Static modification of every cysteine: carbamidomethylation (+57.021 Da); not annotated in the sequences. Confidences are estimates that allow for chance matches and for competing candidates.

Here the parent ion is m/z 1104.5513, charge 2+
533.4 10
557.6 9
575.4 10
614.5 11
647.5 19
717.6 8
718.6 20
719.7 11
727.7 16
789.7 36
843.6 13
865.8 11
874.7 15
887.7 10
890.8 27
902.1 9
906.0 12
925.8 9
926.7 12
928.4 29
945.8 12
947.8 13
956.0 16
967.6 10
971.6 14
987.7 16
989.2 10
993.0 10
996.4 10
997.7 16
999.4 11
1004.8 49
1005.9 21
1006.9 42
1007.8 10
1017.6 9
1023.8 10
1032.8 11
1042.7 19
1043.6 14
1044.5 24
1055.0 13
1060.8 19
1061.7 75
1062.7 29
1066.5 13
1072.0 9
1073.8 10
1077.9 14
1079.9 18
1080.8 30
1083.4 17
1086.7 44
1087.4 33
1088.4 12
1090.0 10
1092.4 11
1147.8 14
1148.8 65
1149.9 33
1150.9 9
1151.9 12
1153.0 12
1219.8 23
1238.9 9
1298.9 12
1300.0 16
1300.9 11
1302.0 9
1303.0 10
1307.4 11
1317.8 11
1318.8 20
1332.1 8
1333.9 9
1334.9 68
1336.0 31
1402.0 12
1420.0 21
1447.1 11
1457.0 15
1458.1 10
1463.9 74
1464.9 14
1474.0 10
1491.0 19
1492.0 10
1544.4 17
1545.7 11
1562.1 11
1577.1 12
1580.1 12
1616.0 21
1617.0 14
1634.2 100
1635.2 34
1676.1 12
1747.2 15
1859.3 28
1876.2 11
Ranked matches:
1. SINFIGLEDASGNTAANSLWK | 0.99
Chemical formula: C97H150N26O33; Theoretical neutral mass: 2207.0859 Da; Precursor mass error: +1.0 ppm; Matched intensity: 55%; Neutral mass: 2207.088 Da
Identified fragments: 557.6 [b5-18], 614.5 [b6-18], 647.5 [y5], 717.6 [a7], 718.6 [y6], 719.7 [y6 M+1], 727.7 [b7-18], 789.7 [y7], 874.7 [b8], 890.8 [y8], 947.8 [y18(2+)], 1004.8 [y9], 1005.9 [y9 M+1], 1032.8 [a10], 1042.7 [b10-18], 1043.6 [b10-18 M+1], 1060.8 [b10], 1061.7 [y10], 1062.7 [y10 M+1], 1147.8 [b11], 1148.8 [y11], 1149.9 [y11 M+1], 1219.8 [y12], 1318.8 [b13], 1334.9 [y13], 1336.0 [y13 M+1], 1402.0 [b14-18], 1420.0 [b14], 1463.9 [y14], 1464.9 [y14 M+1], 1491.0 [b15], 1492.0 [b15 M+1], 1562.1 [b16], 1577.1 [y15], 1616.0 [y16-18], 1634.2 [y16], 1635.2 [y16 M+1], 1676.1 [b17], 1747.2 [y17], 1876.2 [b19]

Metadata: Material from Selaginella moellendorffii was analysed. The peptides come from proteins digested with trypsin. Measured on Orbitrap Fusion Lumos. Fragment tolerance: 0.5 m/z.